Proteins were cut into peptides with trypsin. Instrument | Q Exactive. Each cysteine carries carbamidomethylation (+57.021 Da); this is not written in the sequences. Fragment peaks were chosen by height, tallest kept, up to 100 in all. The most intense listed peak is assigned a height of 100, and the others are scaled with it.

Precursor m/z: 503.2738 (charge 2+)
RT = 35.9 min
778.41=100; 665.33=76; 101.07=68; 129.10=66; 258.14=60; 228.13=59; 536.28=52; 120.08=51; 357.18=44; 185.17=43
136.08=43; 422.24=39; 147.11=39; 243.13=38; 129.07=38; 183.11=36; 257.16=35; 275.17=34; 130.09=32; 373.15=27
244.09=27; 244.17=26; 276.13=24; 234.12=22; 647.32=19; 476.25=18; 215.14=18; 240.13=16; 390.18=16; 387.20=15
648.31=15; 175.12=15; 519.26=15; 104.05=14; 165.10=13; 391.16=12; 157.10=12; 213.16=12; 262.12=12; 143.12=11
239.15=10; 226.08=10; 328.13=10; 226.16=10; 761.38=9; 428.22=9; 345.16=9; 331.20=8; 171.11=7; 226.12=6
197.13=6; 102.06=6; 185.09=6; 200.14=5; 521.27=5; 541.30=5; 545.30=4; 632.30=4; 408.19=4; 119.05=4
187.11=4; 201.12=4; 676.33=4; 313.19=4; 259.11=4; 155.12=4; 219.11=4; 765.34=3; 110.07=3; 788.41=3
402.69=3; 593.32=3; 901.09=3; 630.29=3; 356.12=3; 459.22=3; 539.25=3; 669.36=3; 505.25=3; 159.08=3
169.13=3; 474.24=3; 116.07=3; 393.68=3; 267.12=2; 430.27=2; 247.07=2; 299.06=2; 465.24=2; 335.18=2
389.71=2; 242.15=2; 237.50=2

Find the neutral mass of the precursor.
Result 1004.533 Da; calc: (m/z − 1.00728) × 2.

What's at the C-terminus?
K = lysine.

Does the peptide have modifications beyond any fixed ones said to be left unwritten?
Nope.

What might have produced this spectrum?
1. GAVLENFQK (very strong)

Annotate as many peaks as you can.
* 147.11 = y1 +K
* 275.17 = y2 +Q
* 422.24 = y3 +F
* 536.28 = y4 +N
* 665.33 = y5 +E
* 778.41 = y6 +L
* 389.71 = y6^2
* 129.07 = b2 +GA
* 228.13 = b3 +V
* 129.10 = y1-18
* 130.09 = y1-17
* 257.16 = y2-18
* 258.14 = y2-17
* 519.26 = y4-17
* 647.32 = y5-18
* 761.38 = y6-17
* 101.07 = a2
* 200.14 = a3
* 143.12 = internal AV-28
* 171.11 = internal AV
* 185.17 = internal VL-28
* 213.16 = internal VL
* 215.14 = internal LE-28
* 226.08 = internal EN-18
* 234.12 = internal NF-28
* 243.13 = internal LE
* 244.09 = internal EN
* 262.12 = internal NF
* 276.13 = internal FQ
* 357.18 = internal LEN
* 373.15 = internal ENF-18
* 390.18 = internal NFQ
* 391.16 = internal ENF
* 102.06 = imm. E
* 120.08 = imm. F
Apparently also in the isolation window: SPKDIQYMDVSPK, charge 3, m/z 503.26; its peaks: b2 185.09, y2 244.17, b3 313.19, y3 331.20, b4 428.22, y4 430.27, b5 541.30, y5 545.30, b6 669.36, y6 676.33